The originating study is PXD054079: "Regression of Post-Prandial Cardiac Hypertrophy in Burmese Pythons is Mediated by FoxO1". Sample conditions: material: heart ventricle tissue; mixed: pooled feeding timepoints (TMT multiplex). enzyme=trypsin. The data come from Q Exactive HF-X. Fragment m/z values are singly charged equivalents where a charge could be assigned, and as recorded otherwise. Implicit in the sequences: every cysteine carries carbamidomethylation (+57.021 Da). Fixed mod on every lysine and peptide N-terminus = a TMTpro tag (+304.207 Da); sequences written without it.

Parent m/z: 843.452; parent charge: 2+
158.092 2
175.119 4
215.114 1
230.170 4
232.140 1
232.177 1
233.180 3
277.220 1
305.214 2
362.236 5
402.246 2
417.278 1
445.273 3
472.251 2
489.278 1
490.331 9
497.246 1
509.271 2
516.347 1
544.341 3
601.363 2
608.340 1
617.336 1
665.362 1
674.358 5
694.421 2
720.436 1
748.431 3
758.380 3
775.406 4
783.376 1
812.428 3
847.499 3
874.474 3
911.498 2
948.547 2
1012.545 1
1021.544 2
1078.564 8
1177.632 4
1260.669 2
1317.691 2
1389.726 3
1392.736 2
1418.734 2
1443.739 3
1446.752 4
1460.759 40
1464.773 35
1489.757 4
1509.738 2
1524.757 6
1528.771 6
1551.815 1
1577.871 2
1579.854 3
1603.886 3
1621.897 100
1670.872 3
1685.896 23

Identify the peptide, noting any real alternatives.
GM[+15.9949]VGFVTGGASGLGR (near certain)

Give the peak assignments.
- y1-NH3, 158.092
- y1, 175.119
- y2-NH3, 215.114
- y2, 232.140
- tag ion, 305.214
- b1, 362.236
- y4, 402.246
- b2-CH4SO, 445.273
- y5-NH3, 472.251
- y5, 489.278
- b2, 509.271
- b3-CH4SO, 544.341
- b4-CH4SO, 601.363
- b3, 608.340
- y7, 617.336
- b4, 665.362
- y8, 674.358
- b5-CH4SO, 748.431
- y9-NH3, 758.380
- y9, 775.406
- b5, 812.428
- b6-CH4SO, 847.499
- y10, 874.474
- b6, 911.498
- b7-CH4SO, 948.547
- b7, 1012.545
- y11, 1021.544
- y12, 1078.564
- y13, 1177.632
- y14-CH4SO, 1260.669
- parent, 1685.896

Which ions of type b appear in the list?
b1, b2, b3, b4, b5, b6 and b7.

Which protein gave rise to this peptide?
3-hydroxyacyl-CoA dehydrogenase type-2 (HSD17B10, A0A9F2KV53), residues 10 to 24.

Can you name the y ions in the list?
y1, y2, y4, y5, y7, y8, y9, y10, y11, y12 and y13.

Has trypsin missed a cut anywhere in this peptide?
Zero missed sites.